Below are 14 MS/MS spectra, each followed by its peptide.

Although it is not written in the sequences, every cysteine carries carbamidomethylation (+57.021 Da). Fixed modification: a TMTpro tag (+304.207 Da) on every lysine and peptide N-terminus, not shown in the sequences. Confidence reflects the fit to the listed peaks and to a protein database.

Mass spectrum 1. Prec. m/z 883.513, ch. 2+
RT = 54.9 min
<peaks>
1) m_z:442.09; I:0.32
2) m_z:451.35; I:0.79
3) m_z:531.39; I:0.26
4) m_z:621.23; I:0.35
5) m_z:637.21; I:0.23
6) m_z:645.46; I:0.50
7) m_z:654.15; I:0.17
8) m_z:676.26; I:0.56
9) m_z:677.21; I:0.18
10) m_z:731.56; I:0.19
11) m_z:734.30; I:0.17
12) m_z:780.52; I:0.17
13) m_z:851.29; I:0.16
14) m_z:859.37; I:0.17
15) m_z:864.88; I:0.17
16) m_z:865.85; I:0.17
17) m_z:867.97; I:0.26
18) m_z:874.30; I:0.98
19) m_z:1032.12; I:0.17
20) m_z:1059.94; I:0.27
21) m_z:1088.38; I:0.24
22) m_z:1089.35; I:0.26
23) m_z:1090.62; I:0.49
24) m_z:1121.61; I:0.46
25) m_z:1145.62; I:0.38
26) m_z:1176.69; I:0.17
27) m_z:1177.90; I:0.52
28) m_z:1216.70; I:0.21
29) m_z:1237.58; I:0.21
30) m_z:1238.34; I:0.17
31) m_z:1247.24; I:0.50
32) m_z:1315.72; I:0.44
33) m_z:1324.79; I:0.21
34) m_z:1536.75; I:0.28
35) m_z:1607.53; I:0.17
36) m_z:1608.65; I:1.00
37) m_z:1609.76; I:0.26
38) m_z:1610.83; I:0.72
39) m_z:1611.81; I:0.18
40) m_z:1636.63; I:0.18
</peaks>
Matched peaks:
b1: 442.09
y1: 451.35
y3: 621.23
b3: 676.26
b3 iso1: 677.21
y4: 734.30
y7: 1089.35
y8: 1176.69
Ranked matches:
1. HFSPEEIAVK picked at isotope +1 (firm, 99%)

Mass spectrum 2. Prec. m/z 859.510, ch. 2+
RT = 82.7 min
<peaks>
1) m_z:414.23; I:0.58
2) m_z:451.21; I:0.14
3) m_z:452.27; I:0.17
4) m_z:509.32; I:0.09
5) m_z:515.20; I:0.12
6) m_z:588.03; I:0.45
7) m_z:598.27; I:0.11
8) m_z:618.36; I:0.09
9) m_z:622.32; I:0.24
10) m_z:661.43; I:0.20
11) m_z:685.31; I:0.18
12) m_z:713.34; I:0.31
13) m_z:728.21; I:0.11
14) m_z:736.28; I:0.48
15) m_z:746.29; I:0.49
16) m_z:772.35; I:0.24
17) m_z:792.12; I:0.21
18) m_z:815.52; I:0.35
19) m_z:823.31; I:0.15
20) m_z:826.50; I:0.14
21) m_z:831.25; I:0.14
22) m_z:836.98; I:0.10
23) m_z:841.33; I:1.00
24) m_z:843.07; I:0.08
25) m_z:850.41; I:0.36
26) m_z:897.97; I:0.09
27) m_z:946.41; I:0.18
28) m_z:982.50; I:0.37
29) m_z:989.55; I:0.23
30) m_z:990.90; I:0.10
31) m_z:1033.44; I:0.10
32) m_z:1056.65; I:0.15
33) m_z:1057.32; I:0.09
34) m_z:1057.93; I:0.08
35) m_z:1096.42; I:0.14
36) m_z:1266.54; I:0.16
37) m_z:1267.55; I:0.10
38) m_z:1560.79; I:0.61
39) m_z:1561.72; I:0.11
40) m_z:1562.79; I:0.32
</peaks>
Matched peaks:
y1: 451.21
b1: 452.27
b2: 509.32
y2: 598.27
b3: 622.32
y3: 685.31
b4: 736.28
y4: 772.35
b5-H2O: 815.52
parent-H2O++: 850.41
b6: 946.41
y6: 982.50
b7: 1033.44
y7: 1096.42
y9: 1266.54
Ranked matches:
1. FGINPISSFK (firm, 99%)

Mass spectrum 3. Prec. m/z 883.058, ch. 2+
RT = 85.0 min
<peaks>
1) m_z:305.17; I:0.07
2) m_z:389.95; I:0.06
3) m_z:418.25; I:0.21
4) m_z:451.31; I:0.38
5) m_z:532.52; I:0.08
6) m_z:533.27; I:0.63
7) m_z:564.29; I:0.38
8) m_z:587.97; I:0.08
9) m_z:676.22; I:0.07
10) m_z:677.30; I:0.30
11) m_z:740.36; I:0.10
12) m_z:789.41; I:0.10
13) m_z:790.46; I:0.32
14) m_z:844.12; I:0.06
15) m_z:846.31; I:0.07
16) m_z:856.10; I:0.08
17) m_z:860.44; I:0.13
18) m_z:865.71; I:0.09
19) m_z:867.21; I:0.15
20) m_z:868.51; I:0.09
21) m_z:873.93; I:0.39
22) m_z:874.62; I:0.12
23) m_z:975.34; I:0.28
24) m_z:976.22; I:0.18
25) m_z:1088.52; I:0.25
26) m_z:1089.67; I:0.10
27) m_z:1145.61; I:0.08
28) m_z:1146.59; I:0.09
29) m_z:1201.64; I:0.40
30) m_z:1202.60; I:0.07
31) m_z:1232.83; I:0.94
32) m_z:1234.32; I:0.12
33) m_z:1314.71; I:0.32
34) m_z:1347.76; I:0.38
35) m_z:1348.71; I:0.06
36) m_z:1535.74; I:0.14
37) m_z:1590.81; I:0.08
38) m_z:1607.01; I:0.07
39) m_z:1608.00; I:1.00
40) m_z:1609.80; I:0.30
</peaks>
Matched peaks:
b1: 418.25
y1: 451.31
y2: 564.29
b4: 676.22
y3: 677.30
b5: 789.41
y4: 790.46
b6: 846.31
parent-H2O++: 873.93
b7: 975.34
b7 iso1: 976.22
b8: 1088.52
y7: 1089.67
y8: 1146.59
b9: 1201.64
b9 iso1: 1202.60
b10: 1314.71
y10: 1347.76
y10 iso1: 1348.71
Ranked matches:
1. LNSGLGQ[Deamidated]LILK (firm, 99%)

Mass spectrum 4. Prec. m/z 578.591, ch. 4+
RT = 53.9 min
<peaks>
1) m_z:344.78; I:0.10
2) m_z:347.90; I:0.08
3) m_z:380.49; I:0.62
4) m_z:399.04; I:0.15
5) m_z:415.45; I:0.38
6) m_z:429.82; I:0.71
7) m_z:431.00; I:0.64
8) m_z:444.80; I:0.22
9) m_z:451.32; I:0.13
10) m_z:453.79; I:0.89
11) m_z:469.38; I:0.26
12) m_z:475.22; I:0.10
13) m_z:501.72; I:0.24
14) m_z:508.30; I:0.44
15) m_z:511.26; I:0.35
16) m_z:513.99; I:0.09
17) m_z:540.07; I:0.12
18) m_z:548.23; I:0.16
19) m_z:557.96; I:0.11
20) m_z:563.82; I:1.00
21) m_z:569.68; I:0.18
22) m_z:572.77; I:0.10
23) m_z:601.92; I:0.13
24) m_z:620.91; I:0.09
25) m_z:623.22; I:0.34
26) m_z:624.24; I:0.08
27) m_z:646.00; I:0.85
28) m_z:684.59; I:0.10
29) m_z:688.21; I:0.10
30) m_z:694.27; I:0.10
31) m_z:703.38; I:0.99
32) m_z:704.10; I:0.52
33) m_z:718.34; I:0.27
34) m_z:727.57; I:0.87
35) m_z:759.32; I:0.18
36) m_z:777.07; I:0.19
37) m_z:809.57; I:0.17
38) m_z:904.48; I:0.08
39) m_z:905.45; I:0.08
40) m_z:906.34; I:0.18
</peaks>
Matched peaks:
y4++: 347.90
y1: 451.32
y6++: 453.79
b2: 475.22
y2: 508.30
y7++: 511.26
y3: 623.22
y3 iso1: 624.24
b7++: 646.00
b4: 688.21
y4: 694.27
b8++: 703.38
y8++: 727.57
b5: 759.32
y9++: 777.07
b10++ or y5: 809.57
y6: 906.34
Ranked matches:
1. GIVNAVKDPDAN[Deamidated]GK (firm, 99%)

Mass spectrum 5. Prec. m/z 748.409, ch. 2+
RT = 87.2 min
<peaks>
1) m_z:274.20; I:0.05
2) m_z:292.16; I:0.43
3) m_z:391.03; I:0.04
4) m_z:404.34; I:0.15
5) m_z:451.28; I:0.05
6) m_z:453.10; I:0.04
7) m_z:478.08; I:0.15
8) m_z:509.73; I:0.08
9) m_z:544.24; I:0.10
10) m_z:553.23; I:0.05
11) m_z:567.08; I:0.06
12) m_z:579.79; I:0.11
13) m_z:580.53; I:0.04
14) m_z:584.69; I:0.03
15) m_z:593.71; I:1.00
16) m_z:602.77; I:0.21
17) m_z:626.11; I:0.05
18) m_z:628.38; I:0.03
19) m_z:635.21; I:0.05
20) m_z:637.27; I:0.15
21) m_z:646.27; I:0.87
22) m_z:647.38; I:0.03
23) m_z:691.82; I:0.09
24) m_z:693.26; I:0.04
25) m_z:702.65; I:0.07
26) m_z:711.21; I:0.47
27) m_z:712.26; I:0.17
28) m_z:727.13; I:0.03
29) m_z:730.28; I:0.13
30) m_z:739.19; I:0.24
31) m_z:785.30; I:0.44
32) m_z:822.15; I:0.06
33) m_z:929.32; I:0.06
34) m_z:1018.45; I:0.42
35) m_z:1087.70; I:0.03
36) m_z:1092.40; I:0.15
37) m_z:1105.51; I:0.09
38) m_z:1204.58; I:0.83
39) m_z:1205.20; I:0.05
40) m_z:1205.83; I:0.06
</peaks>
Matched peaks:
y2: 292.16
y3: 391.03
b1: 404.34
y4: 478.08
b2: 567.08
b4-H2O: 693.26
b4: 711.21
b4 iso1: 712.26
parent-H2O++: 739.19
y7: 785.30
y9: 929.32
b7: 1018.45
y10: 1092.40
b8: 1105.51
b9: 1204.58
Ranked matches:
1. VYGSPPISVSW (firm, 99%)

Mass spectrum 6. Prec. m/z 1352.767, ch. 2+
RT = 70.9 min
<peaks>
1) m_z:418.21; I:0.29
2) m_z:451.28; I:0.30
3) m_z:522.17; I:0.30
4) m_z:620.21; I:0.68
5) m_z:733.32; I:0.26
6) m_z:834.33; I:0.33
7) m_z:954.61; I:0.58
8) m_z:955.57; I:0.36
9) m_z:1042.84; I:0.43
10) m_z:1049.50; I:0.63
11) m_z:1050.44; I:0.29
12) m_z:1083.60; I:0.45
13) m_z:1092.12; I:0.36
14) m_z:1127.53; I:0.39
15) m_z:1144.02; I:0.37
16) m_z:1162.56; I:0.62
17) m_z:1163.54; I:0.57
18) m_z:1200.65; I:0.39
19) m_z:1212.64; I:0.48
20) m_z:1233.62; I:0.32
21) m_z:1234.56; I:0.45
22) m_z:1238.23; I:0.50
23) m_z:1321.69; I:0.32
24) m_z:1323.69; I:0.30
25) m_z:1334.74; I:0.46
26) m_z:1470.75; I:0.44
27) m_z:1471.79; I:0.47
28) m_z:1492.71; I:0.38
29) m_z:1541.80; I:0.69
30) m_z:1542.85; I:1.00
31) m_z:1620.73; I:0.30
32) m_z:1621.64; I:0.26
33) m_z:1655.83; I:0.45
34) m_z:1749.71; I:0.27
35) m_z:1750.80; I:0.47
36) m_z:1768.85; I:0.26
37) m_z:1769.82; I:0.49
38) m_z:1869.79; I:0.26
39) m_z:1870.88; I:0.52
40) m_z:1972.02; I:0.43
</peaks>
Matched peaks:
b1: 418.21
y1: 451.28
y2: 522.17
b3: 620.21
b4: 733.32
b5: 834.33
y3: 954.61
y3 iso1: 955.57
y13++: 1042.84
b7: 1049.50
b7 iso1: 1050.44
y4: 1083.60
y15++: 1144.02
b8: 1162.56
b8 iso1: 1163.54
y5: 1212.64
b9: 1233.62
y6-H2O: 1323.69
y7: 1470.75
y7 iso1: 1471.79
y8: 1541.80
b12: 1620.73
b12 iso1: 1621.64
b13: 1749.71
y10: 1768.85
y11: 1869.79
Ranked matches:
1. ISDLTTNLAEEEEKAK picked at isotope +1 (firm, 99%)

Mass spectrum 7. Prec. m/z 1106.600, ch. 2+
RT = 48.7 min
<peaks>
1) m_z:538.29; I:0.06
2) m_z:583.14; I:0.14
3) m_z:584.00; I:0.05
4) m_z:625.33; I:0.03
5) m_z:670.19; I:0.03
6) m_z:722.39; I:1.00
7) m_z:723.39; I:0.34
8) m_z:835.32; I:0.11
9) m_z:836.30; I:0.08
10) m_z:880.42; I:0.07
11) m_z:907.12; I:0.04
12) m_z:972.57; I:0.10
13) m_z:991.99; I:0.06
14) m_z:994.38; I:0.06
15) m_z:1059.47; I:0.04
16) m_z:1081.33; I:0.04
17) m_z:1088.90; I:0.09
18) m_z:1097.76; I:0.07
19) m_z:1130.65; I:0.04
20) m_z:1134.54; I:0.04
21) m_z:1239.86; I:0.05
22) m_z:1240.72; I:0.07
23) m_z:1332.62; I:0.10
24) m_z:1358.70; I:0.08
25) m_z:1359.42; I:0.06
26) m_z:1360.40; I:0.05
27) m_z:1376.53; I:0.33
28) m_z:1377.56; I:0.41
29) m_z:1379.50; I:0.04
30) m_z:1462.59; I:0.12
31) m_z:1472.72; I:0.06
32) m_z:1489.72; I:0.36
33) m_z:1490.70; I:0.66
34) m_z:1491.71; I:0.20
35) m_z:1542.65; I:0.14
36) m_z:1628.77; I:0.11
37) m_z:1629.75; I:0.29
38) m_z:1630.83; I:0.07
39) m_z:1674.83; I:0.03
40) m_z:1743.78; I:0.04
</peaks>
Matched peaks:
y2: 538.29
b2: 583.14
b2 iso1: 584.00
y3: 625.33
b3: 670.19
y4: 722.39
y4 iso1: 723.39
y5: 835.32
y5 iso1: 836.30
b5: 880.42
y6: 972.57
b6: 994.38
y7: 1059.47
b7: 1081.33
y8: 1130.65
b8-H2O: 1134.54
b10-H2O: 1358.70
b10-NH3: 1359.42
b10-NH3 iso1: 1360.40
b10: 1376.53
b11-NH3: 1472.72
b11: 1489.72
y13: 1628.77
Ranked matches:
1. YDSPINSASHIPSSK picked at isotope +1 (firm, 99%)

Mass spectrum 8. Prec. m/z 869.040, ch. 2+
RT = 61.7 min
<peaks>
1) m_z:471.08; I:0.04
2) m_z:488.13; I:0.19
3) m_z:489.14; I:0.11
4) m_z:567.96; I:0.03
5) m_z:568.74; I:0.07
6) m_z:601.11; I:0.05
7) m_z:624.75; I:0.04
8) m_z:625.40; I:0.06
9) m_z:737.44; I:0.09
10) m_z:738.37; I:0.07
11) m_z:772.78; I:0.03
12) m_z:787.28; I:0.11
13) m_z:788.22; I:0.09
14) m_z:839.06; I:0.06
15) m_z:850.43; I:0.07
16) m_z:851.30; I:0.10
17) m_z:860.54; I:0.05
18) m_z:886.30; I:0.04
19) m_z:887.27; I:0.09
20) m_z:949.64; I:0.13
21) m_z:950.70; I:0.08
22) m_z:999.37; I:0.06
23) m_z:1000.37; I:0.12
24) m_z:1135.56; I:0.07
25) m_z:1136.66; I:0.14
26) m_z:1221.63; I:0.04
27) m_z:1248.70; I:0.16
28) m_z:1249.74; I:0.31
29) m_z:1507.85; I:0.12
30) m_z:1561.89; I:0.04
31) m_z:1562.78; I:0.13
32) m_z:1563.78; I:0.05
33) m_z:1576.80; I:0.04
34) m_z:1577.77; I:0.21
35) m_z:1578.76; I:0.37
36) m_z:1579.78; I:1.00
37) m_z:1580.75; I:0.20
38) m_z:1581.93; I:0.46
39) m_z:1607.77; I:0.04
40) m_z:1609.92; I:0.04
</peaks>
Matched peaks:
y4-NH3: 471.08
y4: 488.13
y5: 601.11
b1: 737.44
y6: 787.28
b2: 850.43
y7: 886.30
b3: 949.64
b3 iso1: 950.70
y8: 999.37
b4: 1135.56
b5: 1248.70
b8: 1561.89
Ranked matches:
1. KLVWIPSER picked at isotope +1 (firm, 99%)

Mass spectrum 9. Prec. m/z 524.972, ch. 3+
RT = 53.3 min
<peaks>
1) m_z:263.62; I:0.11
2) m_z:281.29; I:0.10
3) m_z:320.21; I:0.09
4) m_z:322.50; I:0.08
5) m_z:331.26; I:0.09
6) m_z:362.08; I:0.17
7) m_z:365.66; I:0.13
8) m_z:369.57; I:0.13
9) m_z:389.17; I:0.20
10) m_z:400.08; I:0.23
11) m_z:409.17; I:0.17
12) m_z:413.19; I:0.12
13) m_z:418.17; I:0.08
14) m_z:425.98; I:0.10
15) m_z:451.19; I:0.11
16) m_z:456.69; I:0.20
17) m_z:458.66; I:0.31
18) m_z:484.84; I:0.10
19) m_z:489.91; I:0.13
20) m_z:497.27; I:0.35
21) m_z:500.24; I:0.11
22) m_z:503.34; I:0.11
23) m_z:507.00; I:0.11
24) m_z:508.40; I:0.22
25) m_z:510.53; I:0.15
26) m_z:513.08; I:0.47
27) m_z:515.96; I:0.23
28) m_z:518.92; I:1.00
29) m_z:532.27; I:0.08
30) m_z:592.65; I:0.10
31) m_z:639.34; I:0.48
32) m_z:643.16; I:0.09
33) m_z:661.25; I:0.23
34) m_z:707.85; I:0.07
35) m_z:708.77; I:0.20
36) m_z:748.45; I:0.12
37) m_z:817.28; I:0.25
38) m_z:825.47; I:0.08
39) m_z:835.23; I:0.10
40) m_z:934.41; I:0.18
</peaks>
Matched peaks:
y4++: 263.62
y5++: 320.21
y6++: 369.57
y3: 389.17
b5-H2O++: 409.17
y7++: 413.19
y8++: 456.69
b6-H2O++: 458.66
parent-H2O+++: 518.92
b2: 532.27
b8++: 592.65
y5: 639.34
b3: 661.25
b4: 748.45
y7: 825.47
b5: 835.23
b6: 934.41
Ranked matches:
1. LNESSVLHTLR (firm, 99%)

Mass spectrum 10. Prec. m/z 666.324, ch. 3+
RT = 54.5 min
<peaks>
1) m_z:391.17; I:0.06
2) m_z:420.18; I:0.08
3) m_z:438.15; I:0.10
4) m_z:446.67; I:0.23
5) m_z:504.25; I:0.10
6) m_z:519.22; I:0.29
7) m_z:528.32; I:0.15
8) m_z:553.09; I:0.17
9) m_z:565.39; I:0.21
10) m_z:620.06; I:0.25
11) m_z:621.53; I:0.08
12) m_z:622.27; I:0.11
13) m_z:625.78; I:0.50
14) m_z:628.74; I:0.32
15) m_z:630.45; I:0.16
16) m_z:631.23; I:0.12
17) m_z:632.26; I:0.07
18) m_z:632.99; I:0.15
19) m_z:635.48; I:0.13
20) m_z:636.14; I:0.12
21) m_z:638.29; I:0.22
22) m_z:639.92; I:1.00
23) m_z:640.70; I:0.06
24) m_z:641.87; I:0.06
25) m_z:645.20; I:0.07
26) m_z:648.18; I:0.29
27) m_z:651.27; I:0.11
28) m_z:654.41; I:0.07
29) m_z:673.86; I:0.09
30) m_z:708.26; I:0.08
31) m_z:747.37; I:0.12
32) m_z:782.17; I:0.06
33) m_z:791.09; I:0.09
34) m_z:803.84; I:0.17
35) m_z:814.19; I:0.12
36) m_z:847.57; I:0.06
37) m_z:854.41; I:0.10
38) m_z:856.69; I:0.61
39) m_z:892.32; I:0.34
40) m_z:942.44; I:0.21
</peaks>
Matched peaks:
y3: 391.17
y4: 504.25
b7-H2O++: 519.22
b7++: 528.32
y8++: 553.09
y5: 651.27
b9++: 673.86
b11++ or y13++: 803.84
y6: 814.19
b12++: 854.41
b6: 892.32
y7: 942.44
Ranked matches:
1. SISDNAYQYM[Oxidation]LTDR (good, 90%)

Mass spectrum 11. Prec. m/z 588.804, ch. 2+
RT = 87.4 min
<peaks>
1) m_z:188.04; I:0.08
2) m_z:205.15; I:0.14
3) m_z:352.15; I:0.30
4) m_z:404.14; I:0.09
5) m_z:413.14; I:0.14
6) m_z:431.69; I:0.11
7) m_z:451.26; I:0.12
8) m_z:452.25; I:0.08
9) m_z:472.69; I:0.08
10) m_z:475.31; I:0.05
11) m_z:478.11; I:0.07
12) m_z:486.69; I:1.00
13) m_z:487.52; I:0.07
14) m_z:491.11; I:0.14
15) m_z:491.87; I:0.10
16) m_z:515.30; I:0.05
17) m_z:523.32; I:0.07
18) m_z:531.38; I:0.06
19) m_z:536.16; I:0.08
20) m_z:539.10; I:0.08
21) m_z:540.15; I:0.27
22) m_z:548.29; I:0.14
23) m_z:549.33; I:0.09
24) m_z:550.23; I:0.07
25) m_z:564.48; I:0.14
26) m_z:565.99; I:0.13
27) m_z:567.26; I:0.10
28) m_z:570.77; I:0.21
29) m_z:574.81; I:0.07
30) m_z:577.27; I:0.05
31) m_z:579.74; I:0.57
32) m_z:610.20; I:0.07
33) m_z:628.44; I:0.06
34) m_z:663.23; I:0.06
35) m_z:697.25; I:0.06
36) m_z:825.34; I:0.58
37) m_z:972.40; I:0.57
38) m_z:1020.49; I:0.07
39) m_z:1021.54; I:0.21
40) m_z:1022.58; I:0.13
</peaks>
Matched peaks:
y1-NH3: 188.04
y1: 205.15
y2: 352.15
b2: 539.10
y4: 567.26
parent-H2O++: 579.74
b3: 610.20
b4: 697.25
b5: 825.34
b6: 972.40
Ranked matches:
1. FSASQFW (firm, 99%)

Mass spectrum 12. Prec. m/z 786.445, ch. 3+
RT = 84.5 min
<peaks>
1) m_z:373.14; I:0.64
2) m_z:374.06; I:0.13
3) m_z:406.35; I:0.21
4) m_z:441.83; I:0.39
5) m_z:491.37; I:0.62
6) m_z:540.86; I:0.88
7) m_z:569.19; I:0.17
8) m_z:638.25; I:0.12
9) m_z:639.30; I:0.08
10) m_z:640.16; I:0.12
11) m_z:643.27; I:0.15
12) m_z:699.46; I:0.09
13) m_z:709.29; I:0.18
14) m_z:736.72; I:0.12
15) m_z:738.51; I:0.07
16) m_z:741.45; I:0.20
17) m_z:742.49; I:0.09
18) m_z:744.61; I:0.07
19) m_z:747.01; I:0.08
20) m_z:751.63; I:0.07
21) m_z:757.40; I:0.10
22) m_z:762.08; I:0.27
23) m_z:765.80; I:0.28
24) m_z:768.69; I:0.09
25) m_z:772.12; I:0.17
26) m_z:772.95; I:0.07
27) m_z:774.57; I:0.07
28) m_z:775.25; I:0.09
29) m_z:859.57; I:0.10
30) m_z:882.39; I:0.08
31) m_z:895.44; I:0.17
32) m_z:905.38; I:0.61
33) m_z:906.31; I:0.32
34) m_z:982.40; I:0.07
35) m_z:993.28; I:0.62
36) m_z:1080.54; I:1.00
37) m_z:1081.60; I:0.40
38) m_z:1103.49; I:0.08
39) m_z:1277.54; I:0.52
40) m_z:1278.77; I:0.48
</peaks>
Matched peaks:
y4: 373.14
y4 iso1: 374.06
b6++: 406.35
b7++: 441.83
b8++: 491.37
b9++: 540.86
y6: 569.19
b11++: 638.25
y7: 640.16
b4: 643.27
b14++: 765.80
b16++: 859.57
b7: 882.39
b17++: 895.44
y11: 982.40
b19++: 993.28
b9: 1080.54
b9 iso1: 1081.60
y14: 1277.54
Ranked matches:
1. VAPAPAAVVPPTGPGMAPVPTGV (good, 90%)

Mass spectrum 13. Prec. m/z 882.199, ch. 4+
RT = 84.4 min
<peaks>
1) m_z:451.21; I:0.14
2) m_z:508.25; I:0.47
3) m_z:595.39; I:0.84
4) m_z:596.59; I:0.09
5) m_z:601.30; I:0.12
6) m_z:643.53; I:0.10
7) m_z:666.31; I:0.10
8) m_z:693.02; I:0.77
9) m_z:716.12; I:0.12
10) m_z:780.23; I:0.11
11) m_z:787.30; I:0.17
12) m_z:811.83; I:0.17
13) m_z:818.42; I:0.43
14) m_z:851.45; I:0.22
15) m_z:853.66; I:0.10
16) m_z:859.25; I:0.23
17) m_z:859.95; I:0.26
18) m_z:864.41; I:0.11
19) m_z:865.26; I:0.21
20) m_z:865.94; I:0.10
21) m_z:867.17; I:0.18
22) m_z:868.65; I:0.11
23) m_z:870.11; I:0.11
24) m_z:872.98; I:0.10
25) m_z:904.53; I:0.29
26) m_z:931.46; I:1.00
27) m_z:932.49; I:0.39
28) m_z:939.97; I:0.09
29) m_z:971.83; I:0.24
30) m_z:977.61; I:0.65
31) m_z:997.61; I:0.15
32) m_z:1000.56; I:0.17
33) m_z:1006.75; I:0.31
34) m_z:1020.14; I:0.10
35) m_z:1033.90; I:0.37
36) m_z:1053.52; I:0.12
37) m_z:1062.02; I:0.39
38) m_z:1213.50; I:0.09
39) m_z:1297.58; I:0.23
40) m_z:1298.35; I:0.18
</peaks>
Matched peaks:
y1: 451.21
y2: 508.25
y3: 595.39
y4: 666.31
y5: 780.23
y11++: 811.83
b5: 818.42
b14++: 859.95
y13++: 904.53
b6: 931.46
b6 iso1: 932.49
y14++: 939.97
y15++: 997.61
a7: 1000.56
b17++: 1033.90
y16++: 1062.02
y21++: 1297.58
Ranked matches:
1. SAILEIPSSTVEDAGQYNCYIENASGK picked at isotope +1 (good, 90%)

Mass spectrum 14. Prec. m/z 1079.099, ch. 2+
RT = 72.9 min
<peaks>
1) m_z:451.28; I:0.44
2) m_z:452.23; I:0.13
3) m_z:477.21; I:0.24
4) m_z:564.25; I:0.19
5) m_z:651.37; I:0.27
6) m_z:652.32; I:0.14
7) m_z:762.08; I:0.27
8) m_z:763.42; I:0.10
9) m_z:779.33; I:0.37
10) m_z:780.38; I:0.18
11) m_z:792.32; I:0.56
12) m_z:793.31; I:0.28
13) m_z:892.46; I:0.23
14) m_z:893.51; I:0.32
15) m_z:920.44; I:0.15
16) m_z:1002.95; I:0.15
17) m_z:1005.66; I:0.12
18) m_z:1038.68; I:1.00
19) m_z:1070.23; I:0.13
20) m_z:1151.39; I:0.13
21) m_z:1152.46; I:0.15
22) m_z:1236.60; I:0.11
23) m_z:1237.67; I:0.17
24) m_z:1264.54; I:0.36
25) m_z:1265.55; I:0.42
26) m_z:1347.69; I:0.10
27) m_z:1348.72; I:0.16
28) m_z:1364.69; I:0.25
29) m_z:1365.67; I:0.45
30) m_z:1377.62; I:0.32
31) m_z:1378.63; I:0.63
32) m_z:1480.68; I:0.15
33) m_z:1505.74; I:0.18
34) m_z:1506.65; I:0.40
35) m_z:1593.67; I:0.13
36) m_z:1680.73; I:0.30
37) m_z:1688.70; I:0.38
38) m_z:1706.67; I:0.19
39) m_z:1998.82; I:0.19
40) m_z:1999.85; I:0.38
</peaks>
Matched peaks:
y1: 451.28
y1 iso1: 452.23
b2: 477.21
b3 or y2: 564.25
y3: 651.37
y3 iso1: 652.32
y4: 779.33
y4 iso1: 780.38
b5: 792.32
b5 iso1: 793.31
y5: 892.46
b6: 920.44
y6: 1005.66
b8: 1151.39
y8: 1236.60
b9: 1264.54
y9-NH3: 1347.69
y9: 1364.69
b10: 1377.62
b11: 1505.74
Ranked matches:
1. GDSIDQCALIQSIK picked at isotope +1 (firm, 98%)

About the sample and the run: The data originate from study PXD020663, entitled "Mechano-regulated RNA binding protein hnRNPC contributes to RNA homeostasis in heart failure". Taxonomy: Homo sapiens. Peptides were produced with trypsin as the protease. Which instrument and fragmentation? Orbitrap Fusion Lumos and CID. The fragment scans are low resolution (about ±0.5 m/z).